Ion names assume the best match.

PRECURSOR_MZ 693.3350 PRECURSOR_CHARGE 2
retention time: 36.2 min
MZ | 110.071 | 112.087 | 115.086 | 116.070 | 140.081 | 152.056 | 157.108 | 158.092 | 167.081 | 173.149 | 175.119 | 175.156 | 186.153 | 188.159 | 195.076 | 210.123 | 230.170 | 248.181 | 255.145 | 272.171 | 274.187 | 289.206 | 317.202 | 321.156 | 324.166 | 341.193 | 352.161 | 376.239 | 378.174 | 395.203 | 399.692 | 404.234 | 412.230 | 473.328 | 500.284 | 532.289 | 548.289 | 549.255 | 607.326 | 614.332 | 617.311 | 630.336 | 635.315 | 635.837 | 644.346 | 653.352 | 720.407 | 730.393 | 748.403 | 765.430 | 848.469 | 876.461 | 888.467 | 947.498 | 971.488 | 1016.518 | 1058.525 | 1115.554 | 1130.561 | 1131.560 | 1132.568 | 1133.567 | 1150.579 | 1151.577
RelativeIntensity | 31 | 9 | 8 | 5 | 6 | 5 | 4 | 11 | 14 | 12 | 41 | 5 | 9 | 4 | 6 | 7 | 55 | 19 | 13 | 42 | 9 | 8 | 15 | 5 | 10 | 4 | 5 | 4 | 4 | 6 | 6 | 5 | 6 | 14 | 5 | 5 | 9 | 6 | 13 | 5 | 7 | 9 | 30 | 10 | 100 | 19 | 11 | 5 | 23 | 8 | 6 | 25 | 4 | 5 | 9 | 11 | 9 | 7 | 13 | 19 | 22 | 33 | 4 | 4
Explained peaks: 644.346 -> precursor-H3PO4++ | 230.170 -> intact tag | 272.171 -> y2 | 175.119 -> y1 | 635.315 -> b5 | 876.461 -> b7 | 748.403 -> b6 | 317.202 -> b1 | 607.326 -> a5 | 255.145 -> y2-NH3 | 720.407 -> a6 | 158.092 -> y1-NH3 | 1016.518 -> b9-H3PO4 | 548.289 -> b4 | 112.087 -> Imm-R-NH3 | 971.488 -> y10-H3PO4 | 289.206 -> a1 | 617.311 -> b5-H2O | 848.469 -> a7 | 412.230 -> y4-H3PO4 | 730.393 -> b6-H2O | 404.234 -> b2 | 947.498 -> b8 | 341.193 -> y3-H3PO4 | 157.108 -> y1-H2O | 376.239 -> a2
Match: [+229.1629]-SSSGSLQAS[+79.9663]PR
ID confidence: 99%
Modifications: a TMT 6/10/11-plex tag on the N-terminus and phosphorylation on S9; Monoisotopic mass: 1384.6551 Da; Mass error: +0.3 ppm; Explained intensity: 56%; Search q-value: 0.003; Neutral mass: 1384.655 Da; Stretches of unproven order: S3-G4

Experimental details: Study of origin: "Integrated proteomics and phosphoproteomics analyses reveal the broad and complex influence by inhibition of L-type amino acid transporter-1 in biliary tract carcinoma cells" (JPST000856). Derived from Homo sapiens. Recorded for this sample: strain: HuCCT1; material: biliary tract cancer cells; extract: IMAC phosphopeptide enrichment. The enzyme used for digestion was trypsin. Tandem mass spectra were obtained on Q Exactive.